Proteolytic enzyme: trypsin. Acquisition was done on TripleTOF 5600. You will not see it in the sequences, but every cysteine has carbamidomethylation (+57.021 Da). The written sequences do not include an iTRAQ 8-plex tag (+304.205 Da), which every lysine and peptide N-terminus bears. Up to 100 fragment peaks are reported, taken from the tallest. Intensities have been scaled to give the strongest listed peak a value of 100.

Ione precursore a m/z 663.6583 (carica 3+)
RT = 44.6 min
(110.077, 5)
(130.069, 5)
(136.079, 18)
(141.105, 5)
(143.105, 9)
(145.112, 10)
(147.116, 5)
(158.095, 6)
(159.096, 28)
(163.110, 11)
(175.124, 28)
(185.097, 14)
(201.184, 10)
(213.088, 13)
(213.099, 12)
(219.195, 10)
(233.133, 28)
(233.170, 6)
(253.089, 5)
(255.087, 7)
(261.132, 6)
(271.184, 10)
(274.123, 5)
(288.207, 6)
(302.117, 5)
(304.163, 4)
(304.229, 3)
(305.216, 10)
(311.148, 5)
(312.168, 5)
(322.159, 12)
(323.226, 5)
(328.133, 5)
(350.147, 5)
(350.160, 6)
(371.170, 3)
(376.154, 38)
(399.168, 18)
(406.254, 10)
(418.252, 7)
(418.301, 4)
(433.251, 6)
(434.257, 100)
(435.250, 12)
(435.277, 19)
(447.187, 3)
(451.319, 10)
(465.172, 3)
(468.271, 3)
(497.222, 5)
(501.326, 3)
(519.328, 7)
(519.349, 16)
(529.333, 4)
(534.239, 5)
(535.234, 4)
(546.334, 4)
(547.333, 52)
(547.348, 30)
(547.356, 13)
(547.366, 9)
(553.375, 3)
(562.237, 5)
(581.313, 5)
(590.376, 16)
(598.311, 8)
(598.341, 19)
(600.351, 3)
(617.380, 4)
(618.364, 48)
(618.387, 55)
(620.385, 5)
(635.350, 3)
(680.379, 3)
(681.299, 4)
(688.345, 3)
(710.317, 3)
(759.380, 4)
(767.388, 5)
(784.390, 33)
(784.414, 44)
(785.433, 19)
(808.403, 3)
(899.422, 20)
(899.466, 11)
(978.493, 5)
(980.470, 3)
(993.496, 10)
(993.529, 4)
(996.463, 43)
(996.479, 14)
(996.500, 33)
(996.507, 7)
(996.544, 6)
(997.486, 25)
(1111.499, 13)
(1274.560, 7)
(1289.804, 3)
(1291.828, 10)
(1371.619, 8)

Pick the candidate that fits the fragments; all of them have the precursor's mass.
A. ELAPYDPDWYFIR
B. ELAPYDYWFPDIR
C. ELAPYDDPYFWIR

A: ELAPYDPDWYFIR. Compare the matched b and y ions: 12 for A, 9 for B and 10 for C.

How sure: 99%
Assigned peaks:
mz,ion
288.207,y2
435.277,y3
598.341,y4
784.414,y5
996.500,y7
1111.499,y8
1274.560,y9
1371.619,y10
434.257,b1
547.333,b2
618.387,b3
993.529,b6
158.095,y1-NH3
418.252,y3-NH3
581.313,y4-NH3
767.388,y5-NH3
978.493,y7-H2O
529.333,b2-H2O
406.254,a1
519.349,a2
590.376,a3
376.154,internal-PYD
399.168,internal-PDW
447.187,internal-APYD
497.222,internal-WYF
562.237,internal-PDWY
305.216,whole tag